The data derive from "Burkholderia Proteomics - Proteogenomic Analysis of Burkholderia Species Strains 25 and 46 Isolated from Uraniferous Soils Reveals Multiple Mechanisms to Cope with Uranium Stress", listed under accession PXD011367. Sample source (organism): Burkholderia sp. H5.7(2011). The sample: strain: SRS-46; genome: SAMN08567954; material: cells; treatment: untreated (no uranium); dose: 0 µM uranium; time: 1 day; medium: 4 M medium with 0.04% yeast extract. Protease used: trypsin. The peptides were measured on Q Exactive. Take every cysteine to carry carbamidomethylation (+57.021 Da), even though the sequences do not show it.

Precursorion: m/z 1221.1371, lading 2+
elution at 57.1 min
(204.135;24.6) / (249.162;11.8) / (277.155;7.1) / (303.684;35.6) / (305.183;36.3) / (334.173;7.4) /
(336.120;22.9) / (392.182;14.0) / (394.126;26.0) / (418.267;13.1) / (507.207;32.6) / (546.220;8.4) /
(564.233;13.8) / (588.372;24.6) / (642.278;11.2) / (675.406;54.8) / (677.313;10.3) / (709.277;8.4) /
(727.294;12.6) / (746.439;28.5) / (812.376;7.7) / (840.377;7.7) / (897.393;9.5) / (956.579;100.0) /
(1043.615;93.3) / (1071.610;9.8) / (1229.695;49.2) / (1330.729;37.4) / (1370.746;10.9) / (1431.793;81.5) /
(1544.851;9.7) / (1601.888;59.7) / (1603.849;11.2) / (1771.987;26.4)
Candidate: LYDDYGLGLTTWSPLASGLLTGK
Confidence in the match: 0.99
Competing matches: none found
Theoretical neutral mass: 2440.2526 Da
Matched intensity: 86%
Bond coverage: 18 of 22
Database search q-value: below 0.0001
Stretches of unproven order: L1-Y2, P14-L15, G18-L19, G22-K23
Interpreted peaks: 956.579 y_10, 1043.615 y_11, 1431.793 y_14, 1601.888 y_16, 675.406 y_7, 1229.695 y_12, 1330.729 y_13, 305.183 y_3, 507.207 b_4, 746.439 y_8, 1771.987 y_18, 394.126 internal-YDD, 204.135 y_2, 588.372 y_6, 336.120 internal-DYG, 392.182 b_3, 418.267 y_4, 727.294 b_6, 249.162 a_2, 1544.851 y_15, 897.393 b_8, 709.277 b_6-H2O, 840.377 b_7, 277.155 b_2